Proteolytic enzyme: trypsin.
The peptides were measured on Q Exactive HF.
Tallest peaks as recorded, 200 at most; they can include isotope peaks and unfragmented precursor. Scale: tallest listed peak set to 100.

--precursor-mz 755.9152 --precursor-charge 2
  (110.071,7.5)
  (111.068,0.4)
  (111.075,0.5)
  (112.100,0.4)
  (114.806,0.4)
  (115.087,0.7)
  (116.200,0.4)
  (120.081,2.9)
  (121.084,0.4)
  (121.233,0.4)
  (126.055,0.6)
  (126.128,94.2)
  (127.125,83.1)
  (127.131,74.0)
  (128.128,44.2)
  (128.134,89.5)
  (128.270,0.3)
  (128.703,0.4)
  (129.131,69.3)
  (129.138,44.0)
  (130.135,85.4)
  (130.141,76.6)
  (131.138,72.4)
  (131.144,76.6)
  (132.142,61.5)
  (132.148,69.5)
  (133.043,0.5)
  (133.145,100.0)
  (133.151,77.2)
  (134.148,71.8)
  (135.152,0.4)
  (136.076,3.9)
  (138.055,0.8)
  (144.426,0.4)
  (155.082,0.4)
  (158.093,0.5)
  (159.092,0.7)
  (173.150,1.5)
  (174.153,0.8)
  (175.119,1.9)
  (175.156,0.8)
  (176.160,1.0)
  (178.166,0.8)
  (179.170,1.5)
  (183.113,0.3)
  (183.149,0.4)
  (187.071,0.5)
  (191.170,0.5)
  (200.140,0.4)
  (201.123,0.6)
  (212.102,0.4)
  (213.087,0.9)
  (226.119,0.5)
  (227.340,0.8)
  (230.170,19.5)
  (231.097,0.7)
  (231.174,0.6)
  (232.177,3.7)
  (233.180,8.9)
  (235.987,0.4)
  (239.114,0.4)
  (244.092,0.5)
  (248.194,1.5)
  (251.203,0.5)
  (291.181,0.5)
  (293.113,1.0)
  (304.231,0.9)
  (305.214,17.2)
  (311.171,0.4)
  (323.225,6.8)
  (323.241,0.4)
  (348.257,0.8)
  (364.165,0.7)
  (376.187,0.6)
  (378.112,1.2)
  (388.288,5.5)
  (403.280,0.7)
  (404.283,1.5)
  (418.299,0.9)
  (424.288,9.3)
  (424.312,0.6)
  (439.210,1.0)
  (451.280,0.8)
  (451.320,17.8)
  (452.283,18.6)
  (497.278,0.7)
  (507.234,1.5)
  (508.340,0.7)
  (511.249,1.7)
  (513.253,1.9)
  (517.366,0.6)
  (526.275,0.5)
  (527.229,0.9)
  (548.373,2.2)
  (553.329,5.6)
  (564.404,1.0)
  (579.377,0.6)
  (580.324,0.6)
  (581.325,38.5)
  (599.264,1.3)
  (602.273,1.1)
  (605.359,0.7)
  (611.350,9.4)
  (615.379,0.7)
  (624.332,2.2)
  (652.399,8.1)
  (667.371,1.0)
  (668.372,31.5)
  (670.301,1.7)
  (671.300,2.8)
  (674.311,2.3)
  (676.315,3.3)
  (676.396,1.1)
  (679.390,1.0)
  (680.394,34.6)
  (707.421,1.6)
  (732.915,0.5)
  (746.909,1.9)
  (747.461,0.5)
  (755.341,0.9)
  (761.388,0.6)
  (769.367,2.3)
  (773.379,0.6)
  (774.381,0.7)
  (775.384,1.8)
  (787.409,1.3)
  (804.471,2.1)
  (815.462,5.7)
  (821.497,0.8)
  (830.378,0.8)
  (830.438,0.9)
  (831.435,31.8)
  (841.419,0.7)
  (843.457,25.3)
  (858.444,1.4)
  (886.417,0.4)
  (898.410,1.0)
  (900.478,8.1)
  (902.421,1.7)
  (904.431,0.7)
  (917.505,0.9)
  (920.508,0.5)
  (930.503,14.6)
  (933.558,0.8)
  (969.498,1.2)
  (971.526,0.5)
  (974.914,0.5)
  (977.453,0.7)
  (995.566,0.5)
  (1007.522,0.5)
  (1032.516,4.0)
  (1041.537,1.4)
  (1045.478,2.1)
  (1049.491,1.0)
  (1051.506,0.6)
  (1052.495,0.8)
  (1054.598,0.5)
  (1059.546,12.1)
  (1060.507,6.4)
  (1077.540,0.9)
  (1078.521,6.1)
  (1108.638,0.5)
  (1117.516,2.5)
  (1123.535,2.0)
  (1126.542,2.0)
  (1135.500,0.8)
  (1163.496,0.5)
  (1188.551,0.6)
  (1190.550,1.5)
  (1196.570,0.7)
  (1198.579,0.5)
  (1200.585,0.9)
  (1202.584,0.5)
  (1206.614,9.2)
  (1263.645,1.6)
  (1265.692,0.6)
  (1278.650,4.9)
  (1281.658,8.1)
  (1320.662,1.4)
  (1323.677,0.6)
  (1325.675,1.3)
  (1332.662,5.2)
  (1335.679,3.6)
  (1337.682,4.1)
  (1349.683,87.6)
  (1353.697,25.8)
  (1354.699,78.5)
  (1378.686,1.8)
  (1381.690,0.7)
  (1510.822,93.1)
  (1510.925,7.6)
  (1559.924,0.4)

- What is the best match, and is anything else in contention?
  (tmtpro)-FEVYGC(cam)K(tmtpro) (prob. 99%)

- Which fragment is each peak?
  120.081 immonium F
121.084 immonium F M+1
126.128 reporter ion
127.125 reporter ion
127.131 reporter ion
128.128 reporter ion
128.134 reporter ion
129.131 reporter ion
129.138 reporter ion
130.135 reporter ion
130.141 reporter ion
131.138 reporter ion
131.144 reporter ion
132.142 reporter ion
132.148 reporter ion
133.043 immonium C(cam)
133.145 reporter ion
133.151 reporter ion
134.148 reporter ion
135.152 reporter ion
136.076 immonium Y
305.214 tag ion
424.288 a1
451.320 y1
452.283 b1
553.329 a2
581.325 b2
611.350 y2
652.399 a3
668.372 y3
680.394 b3
746.909 precursor-H2O 2+
815.462 a4
831.435 y4
843.457 b4
900.478 b5
930.503 y5
1032.516 a6
1041.537 y6-H2O
1059.546 y6
1060.507 b6
1510.822 precursor

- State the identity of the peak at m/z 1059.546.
  At m/z 1059.546 the ion is y6, which denotes the last 6 residues (EVYGCK), charge 1+.

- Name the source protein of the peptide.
  Neuropilin-1 (Nrp1, Q9QWJ9), residues 419 to 425.